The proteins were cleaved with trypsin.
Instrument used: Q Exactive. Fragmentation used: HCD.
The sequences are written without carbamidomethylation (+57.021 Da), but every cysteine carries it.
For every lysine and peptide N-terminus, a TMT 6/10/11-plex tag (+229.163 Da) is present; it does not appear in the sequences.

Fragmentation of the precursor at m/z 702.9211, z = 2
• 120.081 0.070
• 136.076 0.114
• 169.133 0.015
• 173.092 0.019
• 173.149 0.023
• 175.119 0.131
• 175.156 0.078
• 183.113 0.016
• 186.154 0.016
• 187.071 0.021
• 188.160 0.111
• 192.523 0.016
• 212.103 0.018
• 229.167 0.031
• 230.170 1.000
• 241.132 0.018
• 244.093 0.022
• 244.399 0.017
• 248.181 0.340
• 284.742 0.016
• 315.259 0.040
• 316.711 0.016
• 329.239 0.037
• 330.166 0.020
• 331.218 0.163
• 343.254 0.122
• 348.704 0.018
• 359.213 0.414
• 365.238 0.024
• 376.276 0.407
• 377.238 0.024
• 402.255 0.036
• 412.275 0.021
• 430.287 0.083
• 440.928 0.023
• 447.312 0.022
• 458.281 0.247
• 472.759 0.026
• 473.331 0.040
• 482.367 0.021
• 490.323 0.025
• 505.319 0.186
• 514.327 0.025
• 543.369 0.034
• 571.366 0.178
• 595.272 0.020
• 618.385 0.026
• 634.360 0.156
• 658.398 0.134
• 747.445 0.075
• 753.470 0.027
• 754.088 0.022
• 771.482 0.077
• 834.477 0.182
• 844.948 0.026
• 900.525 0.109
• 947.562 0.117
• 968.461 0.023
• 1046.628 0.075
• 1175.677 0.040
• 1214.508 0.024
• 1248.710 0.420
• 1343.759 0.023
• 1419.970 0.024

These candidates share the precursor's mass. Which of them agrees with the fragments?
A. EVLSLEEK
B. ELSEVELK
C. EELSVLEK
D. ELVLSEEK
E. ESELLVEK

Option A. Ion types: b and y; matched: 13 for A, 3 for B, 5 for C, 9 for D and 5 for E.

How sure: very high, 99%
Fragment assignments: 376.276 y1, 505.319 y2, 634.360 y3, 747.445 y4, 834.477 y5, 947.562 y6, 1046.628 y7, 359.213 b1, 458.281 b2, 571.366 b3, 658.398 b4, 771.482 b5, 900.525 b6, 753.470 b5-H2O, 331.218 a1, 430.287 a2, 543.369 a3, 330.166 internal SLE, 230.170 whole tag